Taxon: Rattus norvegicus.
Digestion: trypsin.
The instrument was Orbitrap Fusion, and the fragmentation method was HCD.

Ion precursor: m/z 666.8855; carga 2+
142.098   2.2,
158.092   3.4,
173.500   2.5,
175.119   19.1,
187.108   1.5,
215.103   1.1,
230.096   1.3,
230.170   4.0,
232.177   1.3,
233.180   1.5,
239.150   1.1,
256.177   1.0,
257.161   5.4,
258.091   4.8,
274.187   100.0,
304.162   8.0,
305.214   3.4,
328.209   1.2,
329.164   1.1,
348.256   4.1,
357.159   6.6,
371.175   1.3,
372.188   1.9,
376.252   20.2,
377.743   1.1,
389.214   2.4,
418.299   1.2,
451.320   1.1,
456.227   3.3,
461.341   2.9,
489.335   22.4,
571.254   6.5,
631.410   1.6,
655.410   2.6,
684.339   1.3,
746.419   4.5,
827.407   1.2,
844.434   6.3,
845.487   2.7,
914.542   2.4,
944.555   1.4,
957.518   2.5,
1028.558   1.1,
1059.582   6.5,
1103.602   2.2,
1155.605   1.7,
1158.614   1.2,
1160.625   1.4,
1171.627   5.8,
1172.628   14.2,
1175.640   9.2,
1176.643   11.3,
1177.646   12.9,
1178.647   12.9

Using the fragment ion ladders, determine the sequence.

The uncharged mass of the precursor at m/z 666.8855 (2+) is 1331.756 Da.

y series, C-terminal end first, starting from the mass of water plus a proton (19.018):
y1 175.119: +156.101 = R
y2 274.187: +99.068 = V
y3 389.214: +115.027 = D
y? 844.434: +455.220 = a gap, left open
y? 957.518: +113.084 = L/I
Gap between the last y ion and the whole peptide (MH+): 375.25 = A with the terminal +304.21

Start at 1.007 (a proton) and follow the b series from the N-terminus:
b1 376.252: +375.245 = A with the terminal +304.21
b2 489.335: +113.083 = L/I
b4 746.419: +257.084 = a mass that would fit C(+57.02) + P, or E + Q
b5 845.487: +99.068 = V
b6 944.555: +99.068 = V
b7 1059.582: +115.027 = D
Between the last b ion and the whole peptide (MH+ - H2O): 255.17 = a mass that would fit R + V

That gives [TMTpro]-AL<257.084>VVDVR; these steps do not settle the rest. Each L may be isoleucine.

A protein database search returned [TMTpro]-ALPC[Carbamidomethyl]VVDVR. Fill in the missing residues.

Gap 257.084 -> PC[Carbamidomethyl] (257.083)
Calculated mass 1331.756 Da; observed 1331.756 Da.

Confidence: secure, 99%
Marked peaks: 274.187 y2, 489.335 b2, 376.252 b1, 175.119 y1, 357.159 internal-PC[Carbamidomethyl]V, 571.254 internal-PC[Carbamidomethyl]VVD, 1059.582 b7, 844.434 y7, 257.161 y2-NH3, 258.091 internal-PC[Carbamidomethyl], 746.419 b4, 348.256 a1, 305.214 cleaved tag, 158.092 y1-NH3, 456.227 internal-PC[Carbamidomethyl]VV, 461.341 a2, 845.487 b5, 957.518 y8, 389.214 y3, 372.188 y3-NH3, 187.108 internal-VD-CO, 944.555 b6, 230.096 internal-PC[Carbamidomethyl]-CO, 371.175 internal-LPC[Carbamidomethyl], 827.407 y7-NH3, 215.103 internal-VD, 256.177 y2-H2O